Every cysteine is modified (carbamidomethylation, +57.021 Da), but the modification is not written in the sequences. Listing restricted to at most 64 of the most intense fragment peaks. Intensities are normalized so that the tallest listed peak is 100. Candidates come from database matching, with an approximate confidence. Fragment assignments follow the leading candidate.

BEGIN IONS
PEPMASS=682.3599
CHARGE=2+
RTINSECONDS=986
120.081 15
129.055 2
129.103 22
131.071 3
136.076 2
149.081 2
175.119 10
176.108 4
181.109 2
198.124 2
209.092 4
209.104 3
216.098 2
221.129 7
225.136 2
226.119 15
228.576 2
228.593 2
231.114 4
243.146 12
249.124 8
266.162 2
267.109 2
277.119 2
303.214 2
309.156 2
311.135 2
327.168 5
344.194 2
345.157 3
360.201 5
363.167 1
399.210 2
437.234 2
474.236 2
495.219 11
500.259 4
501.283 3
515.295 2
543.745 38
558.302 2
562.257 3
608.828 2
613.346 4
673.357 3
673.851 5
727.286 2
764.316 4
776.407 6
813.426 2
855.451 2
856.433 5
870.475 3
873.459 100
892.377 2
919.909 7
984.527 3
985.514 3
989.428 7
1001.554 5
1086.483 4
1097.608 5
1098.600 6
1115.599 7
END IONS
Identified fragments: y7 873.459 | Imm-F 120.081 | internal NK 243.146 | y1 175.119 | b2 249.124 | y9 1115.599 | a2 221.129 | y6 776.407 | y7-NH3 856.433 | p-NH3++ 673.851 | y8 1001.554 | b2-H2O 231.114 | y4 500.259 | y5 613.346 | b3-H2O 345.157 | y8++ 501.283 | y8-NH3 984.527 | p-H2O++ 673.357 | internal TNK 344.194 | y10++ 608.828 | y7-H2O 855.451 | y3 399.210 | y9++ 558.302 | internal TN 216.098 | Imm-Y 136.076 | y7++ 437.234 | b4-NH3 474.236 | b3 363.167
Best hit: FTNKPYLTSHR (0.99)
Elemental formula: C62H94N18O17
Calculated mass: 1362.7044 Da
Mass error: +0.6 ppm
Explained intensity: 55%
Bonds covered: 9 of 10
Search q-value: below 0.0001
Measured neutral mass: 1362.705 Da
Order taken from the database: S9-H10

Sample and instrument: The sample was taken from Homo sapiens. Sample details: material: stress granule immunoprecipitate; genotype: FUS P525L; treatment: anti-GFP pull-down (GFP-G3BP1); stress: sodium arsenite 0.5 mM. Protease for the digest: trypsin. The instrument was Orbitrap Exploris 480, and the fragmentation method was HCD.